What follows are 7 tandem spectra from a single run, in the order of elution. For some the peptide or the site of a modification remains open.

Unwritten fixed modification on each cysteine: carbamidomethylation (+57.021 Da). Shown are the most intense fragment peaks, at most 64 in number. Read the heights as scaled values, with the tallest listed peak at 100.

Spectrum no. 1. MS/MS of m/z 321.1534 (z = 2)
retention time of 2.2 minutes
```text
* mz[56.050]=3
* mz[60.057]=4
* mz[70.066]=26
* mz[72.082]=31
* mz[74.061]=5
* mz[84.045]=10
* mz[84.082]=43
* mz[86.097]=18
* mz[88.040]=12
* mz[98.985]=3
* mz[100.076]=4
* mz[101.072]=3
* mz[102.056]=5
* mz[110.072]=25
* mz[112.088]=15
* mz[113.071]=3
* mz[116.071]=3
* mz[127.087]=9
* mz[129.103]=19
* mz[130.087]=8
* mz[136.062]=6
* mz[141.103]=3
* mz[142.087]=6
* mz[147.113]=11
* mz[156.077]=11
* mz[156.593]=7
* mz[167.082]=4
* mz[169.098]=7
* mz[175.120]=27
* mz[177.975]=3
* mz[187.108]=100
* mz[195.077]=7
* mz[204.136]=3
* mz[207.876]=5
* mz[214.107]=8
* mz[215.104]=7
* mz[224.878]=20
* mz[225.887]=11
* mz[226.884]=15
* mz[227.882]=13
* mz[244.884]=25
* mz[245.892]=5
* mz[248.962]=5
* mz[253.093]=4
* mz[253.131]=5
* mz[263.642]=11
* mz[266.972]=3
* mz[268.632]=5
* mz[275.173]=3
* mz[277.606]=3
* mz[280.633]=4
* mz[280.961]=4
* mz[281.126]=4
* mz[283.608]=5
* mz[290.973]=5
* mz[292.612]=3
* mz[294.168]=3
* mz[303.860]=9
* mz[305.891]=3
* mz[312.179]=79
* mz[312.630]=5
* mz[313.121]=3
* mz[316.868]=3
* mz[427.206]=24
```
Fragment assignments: no assignments
Proposed sequence: unknown

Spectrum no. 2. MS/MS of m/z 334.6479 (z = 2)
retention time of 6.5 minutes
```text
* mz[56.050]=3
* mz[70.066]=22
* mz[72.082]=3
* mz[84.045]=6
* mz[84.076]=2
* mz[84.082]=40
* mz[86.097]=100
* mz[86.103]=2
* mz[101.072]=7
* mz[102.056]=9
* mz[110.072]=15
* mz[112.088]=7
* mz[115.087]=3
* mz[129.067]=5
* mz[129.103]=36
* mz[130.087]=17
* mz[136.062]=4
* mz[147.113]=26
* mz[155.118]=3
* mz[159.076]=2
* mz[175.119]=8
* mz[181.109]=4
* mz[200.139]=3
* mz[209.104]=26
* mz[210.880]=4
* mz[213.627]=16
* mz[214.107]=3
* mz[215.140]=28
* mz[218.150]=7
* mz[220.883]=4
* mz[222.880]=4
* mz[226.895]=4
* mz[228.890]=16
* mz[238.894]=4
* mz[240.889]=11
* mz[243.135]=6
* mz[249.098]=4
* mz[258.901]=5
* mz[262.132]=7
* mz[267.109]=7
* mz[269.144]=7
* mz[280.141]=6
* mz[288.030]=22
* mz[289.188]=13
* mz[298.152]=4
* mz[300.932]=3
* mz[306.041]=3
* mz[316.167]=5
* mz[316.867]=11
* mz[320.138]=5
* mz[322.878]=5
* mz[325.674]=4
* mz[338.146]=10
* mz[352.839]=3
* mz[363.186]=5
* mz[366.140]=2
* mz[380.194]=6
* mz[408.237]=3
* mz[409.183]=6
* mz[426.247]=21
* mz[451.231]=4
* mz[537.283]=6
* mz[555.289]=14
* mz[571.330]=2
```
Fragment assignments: no assignments
Proposed sequence: no confident match

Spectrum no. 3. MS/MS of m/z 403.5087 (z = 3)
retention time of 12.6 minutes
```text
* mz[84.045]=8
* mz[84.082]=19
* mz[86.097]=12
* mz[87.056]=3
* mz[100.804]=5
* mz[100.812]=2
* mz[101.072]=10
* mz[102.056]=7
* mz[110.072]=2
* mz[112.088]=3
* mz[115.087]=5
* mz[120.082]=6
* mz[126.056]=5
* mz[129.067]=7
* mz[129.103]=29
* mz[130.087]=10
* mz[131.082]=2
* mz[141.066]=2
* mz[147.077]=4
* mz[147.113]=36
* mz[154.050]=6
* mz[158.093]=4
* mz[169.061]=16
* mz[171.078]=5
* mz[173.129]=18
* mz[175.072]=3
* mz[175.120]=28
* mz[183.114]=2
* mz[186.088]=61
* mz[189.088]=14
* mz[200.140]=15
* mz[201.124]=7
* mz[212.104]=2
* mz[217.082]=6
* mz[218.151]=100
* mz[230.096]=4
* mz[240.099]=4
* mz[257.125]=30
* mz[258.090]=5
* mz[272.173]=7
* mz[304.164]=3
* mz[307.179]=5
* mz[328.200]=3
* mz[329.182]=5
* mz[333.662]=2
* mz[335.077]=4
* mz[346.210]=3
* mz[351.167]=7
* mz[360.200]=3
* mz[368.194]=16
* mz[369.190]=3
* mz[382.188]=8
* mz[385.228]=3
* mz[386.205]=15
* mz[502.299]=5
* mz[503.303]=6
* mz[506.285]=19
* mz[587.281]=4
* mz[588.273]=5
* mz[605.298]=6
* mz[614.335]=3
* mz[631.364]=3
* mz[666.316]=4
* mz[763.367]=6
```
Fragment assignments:
| m/z | ion |
|---|---|
| 84.045 | immonium E-H2O |
| 87.056 | immonium N |
| 102.056 | immonium E |
| 110.072 | immonium H |
| 112.088 | immonium R-NH3 |
| 158.093 | y1-NH3 |
| 175.120 | y1 |
| 189.088 | a2 |
| 217.082 | b2 |
| 272.173 | y2 |
| 333.662 | y5++ |
| 382.188 | y6++ |
| 506.285 | y4 |
| 666.316 | y5 |
| 763.367 | y6 |
Proposed sequence: SEDNPCPHPR, probability 0.99
Chemical formula: C48H73N17O18S
Species: Homo sapiens
Residues the ladder does not order: S1-E2, D3-N4, P7-H8

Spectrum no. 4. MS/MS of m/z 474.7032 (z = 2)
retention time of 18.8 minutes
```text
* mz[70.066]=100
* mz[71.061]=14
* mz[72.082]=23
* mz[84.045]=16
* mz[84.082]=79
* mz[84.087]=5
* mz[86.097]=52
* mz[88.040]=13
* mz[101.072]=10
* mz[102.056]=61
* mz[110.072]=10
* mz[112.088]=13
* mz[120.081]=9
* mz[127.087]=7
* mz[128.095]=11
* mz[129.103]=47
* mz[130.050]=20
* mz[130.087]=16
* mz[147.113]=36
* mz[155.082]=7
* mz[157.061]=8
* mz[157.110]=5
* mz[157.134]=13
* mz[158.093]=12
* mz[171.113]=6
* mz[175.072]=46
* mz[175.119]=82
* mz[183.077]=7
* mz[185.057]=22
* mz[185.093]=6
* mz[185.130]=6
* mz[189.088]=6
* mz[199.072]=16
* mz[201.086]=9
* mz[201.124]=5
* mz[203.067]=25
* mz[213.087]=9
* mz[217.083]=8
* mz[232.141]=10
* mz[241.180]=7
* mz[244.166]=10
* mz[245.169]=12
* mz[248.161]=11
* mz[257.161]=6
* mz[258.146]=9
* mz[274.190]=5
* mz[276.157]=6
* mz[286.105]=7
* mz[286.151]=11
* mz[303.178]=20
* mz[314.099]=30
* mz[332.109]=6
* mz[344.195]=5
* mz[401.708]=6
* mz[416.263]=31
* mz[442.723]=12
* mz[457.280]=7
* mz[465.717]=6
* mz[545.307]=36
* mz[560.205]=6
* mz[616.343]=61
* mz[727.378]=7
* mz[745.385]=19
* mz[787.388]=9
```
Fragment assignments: no assignments
Proposed sequence: unknown
Part of the spectrum fits: DSEAELQR (2+, m/z 474.23): y1 175.119, b2 203.067, y2 303.178, b3 332.109, y3 416.263, y4 545.307, y5 616.343, y6 745.385

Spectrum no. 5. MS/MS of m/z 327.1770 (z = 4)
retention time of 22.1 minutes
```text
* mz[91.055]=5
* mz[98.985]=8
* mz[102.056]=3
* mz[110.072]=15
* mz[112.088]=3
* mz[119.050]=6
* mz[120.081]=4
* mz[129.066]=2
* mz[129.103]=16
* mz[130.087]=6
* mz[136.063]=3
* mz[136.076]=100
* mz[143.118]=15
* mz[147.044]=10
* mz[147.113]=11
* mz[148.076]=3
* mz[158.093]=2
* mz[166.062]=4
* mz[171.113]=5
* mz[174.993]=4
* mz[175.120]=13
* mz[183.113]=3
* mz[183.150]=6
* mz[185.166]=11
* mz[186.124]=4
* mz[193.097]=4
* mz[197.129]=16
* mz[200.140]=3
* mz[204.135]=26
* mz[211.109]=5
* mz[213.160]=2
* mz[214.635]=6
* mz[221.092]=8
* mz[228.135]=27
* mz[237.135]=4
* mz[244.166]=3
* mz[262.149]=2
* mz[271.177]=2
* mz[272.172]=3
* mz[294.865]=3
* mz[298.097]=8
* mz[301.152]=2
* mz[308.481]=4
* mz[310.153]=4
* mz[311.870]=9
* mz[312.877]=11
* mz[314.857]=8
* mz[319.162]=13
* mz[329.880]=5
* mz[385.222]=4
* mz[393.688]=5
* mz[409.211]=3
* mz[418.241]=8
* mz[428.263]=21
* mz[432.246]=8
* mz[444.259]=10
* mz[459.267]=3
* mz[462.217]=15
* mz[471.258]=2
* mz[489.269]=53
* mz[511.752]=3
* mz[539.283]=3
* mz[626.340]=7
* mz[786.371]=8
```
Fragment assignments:
| m/z | ion |
|---|---|
| 110.072 | immonium H |
| 112.088 | immonium R-NH3 |
| 143.118 | a2 |
| 158.093 | y1-NH3 |
| 171.113 | b2 |
| 175.120 | y1 |
| 228.135 | int. AGV |
| 262.149 | y2 |
| 308.481 | y8+++ |
| 393.688 | y7++ |
| 409.211 | b7++ |
| 418.241 | y4 |
| 462.217 | y8++ |
| 511.752 | y9++ |
| 626.340 | y6 |
| 786.371 | y7 |
Proposed sequence: AVLVHCHAGVSR, probability 0.99
Chemical formula: C55H92N20O15S
Species: Homo sapiens
Residues the ladder does not order: A1-V2, G9-V10

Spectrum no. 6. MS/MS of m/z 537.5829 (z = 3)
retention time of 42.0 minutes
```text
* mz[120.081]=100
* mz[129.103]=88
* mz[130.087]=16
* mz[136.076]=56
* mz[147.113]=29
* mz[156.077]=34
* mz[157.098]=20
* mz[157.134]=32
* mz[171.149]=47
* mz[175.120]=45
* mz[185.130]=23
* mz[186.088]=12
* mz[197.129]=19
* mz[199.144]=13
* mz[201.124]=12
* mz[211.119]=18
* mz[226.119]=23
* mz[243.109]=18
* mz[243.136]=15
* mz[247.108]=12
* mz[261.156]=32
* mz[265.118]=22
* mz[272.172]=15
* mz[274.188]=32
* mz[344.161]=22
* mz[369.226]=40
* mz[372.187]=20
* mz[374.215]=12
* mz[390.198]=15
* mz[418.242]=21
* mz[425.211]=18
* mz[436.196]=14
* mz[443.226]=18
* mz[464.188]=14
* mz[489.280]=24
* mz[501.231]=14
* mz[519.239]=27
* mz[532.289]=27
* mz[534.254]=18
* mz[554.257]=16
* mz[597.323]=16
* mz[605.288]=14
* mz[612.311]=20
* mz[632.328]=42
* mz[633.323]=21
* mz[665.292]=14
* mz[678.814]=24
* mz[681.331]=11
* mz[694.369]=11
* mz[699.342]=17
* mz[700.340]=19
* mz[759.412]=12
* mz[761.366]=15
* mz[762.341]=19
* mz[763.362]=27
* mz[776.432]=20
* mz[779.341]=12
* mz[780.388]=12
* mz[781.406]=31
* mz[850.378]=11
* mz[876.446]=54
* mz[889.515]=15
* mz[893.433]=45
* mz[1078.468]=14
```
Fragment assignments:
| m/z | ion |
|---|---|
| 120.081 | immonium F |
| 129.103 | y1-H2O |
| 130.087 | y1-NH3 |
| 147.113 | y1 |
| 261.156 | y2 |
| 372.187 | y3-H2O |
| 390.198 | y3 |
| 501.231 | y4-H2O |
| 519.239 | y4 |
| 534.254 | b4 |
| 632.328 | y5 |
| 665.292 | b5 |
| 761.366 | y6 |
| 779.341 | b6 |
| 850.378 | b7 |
Proposed sequence: KFEEMNAELEENK, probability 0.99
Chemical formula: C68H107N17O26S
Species: Homo sapiens
Residues the ladder does not order: K1-E4
Probable second peptide in the scan: ARPATDSFDDYPPR (3+, m/z 536.59): y1 175.120, y2 272.172, y3 369.226, y4 532.289, b6 612.311, b7 699.342, y6 762.341

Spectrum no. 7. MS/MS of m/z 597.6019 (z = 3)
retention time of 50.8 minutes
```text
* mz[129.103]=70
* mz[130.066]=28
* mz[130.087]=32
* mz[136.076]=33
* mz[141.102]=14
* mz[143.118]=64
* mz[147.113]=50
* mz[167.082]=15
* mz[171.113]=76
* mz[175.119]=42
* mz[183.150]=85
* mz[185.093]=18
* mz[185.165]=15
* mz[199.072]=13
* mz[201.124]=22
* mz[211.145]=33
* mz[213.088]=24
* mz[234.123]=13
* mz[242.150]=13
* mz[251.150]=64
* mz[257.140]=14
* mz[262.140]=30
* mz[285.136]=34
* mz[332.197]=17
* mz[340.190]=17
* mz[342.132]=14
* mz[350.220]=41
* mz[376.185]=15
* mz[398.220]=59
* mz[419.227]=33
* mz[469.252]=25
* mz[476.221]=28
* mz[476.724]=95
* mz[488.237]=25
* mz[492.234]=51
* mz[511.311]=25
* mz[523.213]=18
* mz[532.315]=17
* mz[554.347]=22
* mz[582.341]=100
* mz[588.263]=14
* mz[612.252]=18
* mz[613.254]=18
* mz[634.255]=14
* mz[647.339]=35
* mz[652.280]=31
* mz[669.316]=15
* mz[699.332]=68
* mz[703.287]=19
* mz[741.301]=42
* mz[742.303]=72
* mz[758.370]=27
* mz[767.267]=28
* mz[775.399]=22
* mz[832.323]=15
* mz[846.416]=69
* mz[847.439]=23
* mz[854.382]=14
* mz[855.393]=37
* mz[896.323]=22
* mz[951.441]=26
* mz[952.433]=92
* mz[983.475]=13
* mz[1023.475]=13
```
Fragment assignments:
| m/z | ion |
|---|---|
| 129.103 | y1-H2O |
| 130.087 | y1-NH3 |
| 147.113 | y1 |
| 251.150 | b2 |
| 262.140 | y2 |
| 376.185 | y3 |
| 398.220 | b3 |
| 554.347 | a5 |
| 582.341 | b5 |
| 588.263 | y5-CH4SO |
| 634.255 | y5-H2O |
| 703.287 | y6-CH4SO |
| 896.323 | y7 |
Proposed sequence: LHFLAPSEEDEM(+15.99)NDK, probability 0.99
Chemical formula: C76H115N19O29S
Species: Homo sapiens
Residues the ladder does not order: L1-H2, L4-A5, P6-E8, E9-M12

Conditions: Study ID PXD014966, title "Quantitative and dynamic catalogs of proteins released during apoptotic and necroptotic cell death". Origin (species): Homo sapiens. Conditions of this sample: time: 7 h; method: label-free. Proteins were proteolysed with trypsin. Fragment ions were generated by HCD.